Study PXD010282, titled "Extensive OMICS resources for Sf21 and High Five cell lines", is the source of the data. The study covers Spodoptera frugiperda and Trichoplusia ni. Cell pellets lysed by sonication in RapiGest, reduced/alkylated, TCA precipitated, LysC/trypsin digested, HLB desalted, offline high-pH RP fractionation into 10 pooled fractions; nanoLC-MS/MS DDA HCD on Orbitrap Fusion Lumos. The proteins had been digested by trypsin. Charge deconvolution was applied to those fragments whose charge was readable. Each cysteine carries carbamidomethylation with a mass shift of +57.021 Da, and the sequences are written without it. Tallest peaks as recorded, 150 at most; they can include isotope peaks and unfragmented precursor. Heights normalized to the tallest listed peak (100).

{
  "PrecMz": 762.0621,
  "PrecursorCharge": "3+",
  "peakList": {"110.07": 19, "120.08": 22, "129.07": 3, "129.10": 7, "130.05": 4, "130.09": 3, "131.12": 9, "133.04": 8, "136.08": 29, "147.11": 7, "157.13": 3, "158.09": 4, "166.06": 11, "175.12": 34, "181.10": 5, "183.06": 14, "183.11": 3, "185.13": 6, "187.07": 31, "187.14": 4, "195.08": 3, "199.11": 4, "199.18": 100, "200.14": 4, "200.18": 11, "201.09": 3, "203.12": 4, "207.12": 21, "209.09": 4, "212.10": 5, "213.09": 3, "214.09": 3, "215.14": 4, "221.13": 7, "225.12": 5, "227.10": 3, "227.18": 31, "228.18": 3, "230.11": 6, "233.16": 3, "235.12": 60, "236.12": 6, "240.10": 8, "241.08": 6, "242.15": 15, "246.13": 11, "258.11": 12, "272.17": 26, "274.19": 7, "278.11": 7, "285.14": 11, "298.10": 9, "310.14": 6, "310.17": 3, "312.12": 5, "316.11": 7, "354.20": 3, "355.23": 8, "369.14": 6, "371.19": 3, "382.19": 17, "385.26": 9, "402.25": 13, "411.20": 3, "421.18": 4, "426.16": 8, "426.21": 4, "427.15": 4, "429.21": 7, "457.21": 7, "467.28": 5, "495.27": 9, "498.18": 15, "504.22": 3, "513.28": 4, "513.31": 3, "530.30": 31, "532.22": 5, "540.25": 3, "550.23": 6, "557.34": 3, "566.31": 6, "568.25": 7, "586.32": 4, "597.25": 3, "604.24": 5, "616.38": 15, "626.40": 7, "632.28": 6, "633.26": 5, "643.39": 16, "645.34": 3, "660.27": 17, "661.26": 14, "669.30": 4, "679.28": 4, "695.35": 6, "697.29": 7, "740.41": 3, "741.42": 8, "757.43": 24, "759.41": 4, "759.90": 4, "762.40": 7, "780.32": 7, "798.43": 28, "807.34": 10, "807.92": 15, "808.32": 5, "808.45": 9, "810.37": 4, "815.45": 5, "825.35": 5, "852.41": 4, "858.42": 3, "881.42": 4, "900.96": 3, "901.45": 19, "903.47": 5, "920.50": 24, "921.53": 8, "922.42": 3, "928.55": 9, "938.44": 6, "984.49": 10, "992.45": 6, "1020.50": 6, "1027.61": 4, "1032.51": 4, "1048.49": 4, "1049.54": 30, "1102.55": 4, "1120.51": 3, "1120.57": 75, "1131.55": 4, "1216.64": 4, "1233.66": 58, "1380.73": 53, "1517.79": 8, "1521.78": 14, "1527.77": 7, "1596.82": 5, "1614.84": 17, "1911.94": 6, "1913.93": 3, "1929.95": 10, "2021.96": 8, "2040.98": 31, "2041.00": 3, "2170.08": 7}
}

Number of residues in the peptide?
19 residues.

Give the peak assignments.
imm. H (110.07), imm. F (120.08), imm. Y (136.08), internal IA-CO (157.13), y1-NH3 (158.09), y1 (175.12), internal IA (185.13), internal EG (187.07), internal EP-CO (199.11), a2 (199.18), a2 13C (200.18), internal AE (201.09), internal PH-CO (207.12), internal EP-H2O (209.09), internal EP (227.10), b2 (227.18), b2 13C (228.18), internal QE-CO (230.11), internal PH (235.12), internal PH 13C (236.12), internal QE-H2O (240.10), internal LQ (242.15), internal QE (258.11), y2 (274.19), internal YN (278.11), internal HF (285.14), internal EGE-H2O (298.10), internal EGE (316.11), b3 (355.23), internal LQE (371.19), internal PHF (382.19), y3 (402.25), internal GEPH (421.18), internal PHFI (495.27), y4-NH3 (513.28), y4 (530.30), internal PHFIA (566.31), y5 (643.39), internal PHFIAE (695.35), y6-NH3 (740.41), y6 (757.43), y13++ (807.92), y15++ (900.96), y7-NH3 (903.47), y7 (920.50), y17-H2O++ (1020.50), y8-NH3 (1032.51), y8 (1049.54), y9 (1120.57), y10-NH3 (1216.64), y10 (1233.66), y11 (1380.73), y12 (1517.79), y13-H2O (1596.82), y13 (1614.84), y16-H2O (1911.94), y16 (1929.95), y17-NH3 (2040.98)

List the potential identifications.
1. ILQEGEPHFIAEYNIQQVR [almost certain, 99%]